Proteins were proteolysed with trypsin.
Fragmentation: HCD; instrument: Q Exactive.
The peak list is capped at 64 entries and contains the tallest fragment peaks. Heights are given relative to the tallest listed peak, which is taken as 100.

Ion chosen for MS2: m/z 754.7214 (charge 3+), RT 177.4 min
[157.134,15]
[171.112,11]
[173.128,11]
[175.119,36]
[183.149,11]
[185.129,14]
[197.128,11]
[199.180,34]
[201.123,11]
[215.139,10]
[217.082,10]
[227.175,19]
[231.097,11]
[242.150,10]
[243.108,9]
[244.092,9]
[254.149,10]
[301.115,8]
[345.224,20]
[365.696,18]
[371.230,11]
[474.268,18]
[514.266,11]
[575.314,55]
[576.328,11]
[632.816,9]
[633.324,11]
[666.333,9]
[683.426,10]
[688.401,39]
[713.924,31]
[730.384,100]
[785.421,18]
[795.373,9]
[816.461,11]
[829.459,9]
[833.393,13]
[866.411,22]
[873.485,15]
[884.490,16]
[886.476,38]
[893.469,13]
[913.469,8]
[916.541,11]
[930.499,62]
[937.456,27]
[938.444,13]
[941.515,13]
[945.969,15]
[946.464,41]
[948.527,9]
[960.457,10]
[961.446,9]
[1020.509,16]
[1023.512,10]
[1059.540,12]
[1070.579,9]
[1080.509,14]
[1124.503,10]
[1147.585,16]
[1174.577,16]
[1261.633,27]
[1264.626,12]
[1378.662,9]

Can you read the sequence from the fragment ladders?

Precursor neutral mass is 2261.142 Da (m/z 754.7214, charge state 3+).

y-ion ladder, read starting at the C-terminus, from H2O plus a proton (19.018):
y1 175.119: +156.101 = R
y3 345.224: +170.105 = perhaps A + V, or G + L/I (order unknown)
y4 474.268: +129.044 = E
y5 575.314: +101.046 = T
y6 688.401: +113.087 = L/I
y7 816.461: +128.060 = Q
y8 873.485: +57.024 = G
y9 930.499: +57.014 = G
y10 1059.540: +129.041 = E
y11 1174.577: +115.037 = perhaps D
y13 1378.662: +204.085 = perhaps F + G (order unknown)
Subtracting the last y ion from MH+: 883.49 = residues not identified by this step

We read the b series from the N-terminus, starting from a proton (1.007):
b2 227.175: +226.168 = perhaps L/I + L/I
b4 371.230: +144.055 = perhaps G + S (order unknown)
b 785.421: +414.191 = residues not identified by this step
b 884.490: +99.069 = V
b 941.515: +57.025 = G

Joining the ladders at b 941.515 and y 1174.577: 147.06 = F

What the steps support is <gap 226.168><gap 144.055><gap 414.191>VGF<gap 115.037>EGGQLTE<gap 170.105>R; they leave the rest open. Any L could be I.

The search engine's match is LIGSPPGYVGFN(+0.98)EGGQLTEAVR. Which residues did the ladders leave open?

- LI: calculated 226.168, observed 226.168
- GS: calculated 144.053, observed 144.055
- PPGY: calculated 414.190, observed 414.191
- N(+0.98): calculated 115.027, observed 115.037
- AV: calculated 170.106, observed 170.105
Its calculated mass is 2261.133 Da, and the precursor gives 2261.142.

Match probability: 95%
Fragment assignments: 930.499: y9, 575.314: y5, 946.464: y18++, 688.401: y6, 175.119: y1, 199.180: a2, 937.456: y18-H2O++, 345.224: y3, 227.175: b2, 474.268: y4, 785.421: b8, 1174.577: y11, 884.490: b9, 873.485: y8, 941.515: b10, 1059.540: y10, 197.128: internal LT-H2O, 231.097: internal TE, 816.461: y7, 371.230: b4, 514.266: internal PPGYV, 171.112: internal IG, 215.139: internal LT, 242.150: internal QL, 243.108: internal GGQ, 1378.662: y13, 1070.579: b11-H2O, 244.092: internal EGG, 913.469: y9-NH3